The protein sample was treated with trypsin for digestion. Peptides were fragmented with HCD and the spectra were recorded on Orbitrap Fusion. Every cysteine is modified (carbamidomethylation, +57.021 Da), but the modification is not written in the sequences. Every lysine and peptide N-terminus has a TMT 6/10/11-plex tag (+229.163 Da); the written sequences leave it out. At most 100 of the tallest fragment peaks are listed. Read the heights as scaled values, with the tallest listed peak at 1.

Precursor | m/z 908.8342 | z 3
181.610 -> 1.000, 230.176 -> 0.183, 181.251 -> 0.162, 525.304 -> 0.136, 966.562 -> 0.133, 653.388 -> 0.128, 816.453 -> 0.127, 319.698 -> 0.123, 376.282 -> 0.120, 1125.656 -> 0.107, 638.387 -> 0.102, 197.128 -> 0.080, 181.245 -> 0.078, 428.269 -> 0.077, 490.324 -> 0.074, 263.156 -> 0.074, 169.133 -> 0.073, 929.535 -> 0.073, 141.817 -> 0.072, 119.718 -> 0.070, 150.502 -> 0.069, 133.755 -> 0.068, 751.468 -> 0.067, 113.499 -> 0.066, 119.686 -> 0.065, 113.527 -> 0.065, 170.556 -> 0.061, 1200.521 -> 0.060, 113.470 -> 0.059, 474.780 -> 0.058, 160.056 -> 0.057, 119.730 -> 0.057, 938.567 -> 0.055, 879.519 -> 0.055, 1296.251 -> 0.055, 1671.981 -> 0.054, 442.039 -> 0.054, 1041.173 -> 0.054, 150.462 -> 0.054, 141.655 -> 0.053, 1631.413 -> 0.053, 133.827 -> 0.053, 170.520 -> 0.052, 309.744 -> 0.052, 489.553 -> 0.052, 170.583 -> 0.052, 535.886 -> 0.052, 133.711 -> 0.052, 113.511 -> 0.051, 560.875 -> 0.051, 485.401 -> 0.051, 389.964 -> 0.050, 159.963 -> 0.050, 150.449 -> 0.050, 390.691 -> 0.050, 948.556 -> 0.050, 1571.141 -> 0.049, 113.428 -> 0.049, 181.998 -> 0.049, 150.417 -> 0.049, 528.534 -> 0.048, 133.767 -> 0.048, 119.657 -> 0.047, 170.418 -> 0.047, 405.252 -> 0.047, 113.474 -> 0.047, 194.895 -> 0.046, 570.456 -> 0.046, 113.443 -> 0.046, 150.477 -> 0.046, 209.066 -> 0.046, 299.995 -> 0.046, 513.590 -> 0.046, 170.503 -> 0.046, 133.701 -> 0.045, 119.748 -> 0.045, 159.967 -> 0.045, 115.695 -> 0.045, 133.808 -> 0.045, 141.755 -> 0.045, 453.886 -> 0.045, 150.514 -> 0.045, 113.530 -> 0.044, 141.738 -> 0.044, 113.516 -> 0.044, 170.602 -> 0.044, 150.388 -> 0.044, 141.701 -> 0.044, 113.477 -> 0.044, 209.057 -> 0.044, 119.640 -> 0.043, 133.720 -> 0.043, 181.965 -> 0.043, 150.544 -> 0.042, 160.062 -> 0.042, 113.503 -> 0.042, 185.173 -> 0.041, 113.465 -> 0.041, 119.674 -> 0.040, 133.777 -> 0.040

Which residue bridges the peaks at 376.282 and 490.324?
That is a gap of 114.042, so it matches asparagine (N) (residue mass 114.043).

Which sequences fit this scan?
#1 TGHLLSQPFNSSTPVLYYNK | 99%

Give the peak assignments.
{"263.156": "b3^2", "319.698": "b4^2", "376.282": "y1", "474.780": "b7-H2O^2", "490.324": "y2", "525.304": "b3", "638.387": "b4", "653.388": "y3", "751.468": "b5", "816.453": "y4", "929.535": "y5", "938.567": "a7", "948.556": "b7-H2O", "966.562": "b7", "1125.656": "y7"}

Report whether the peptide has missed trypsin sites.
None were missed.

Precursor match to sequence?
That is an error of +4.4 ppm, since the calculated m/z is 908.8302.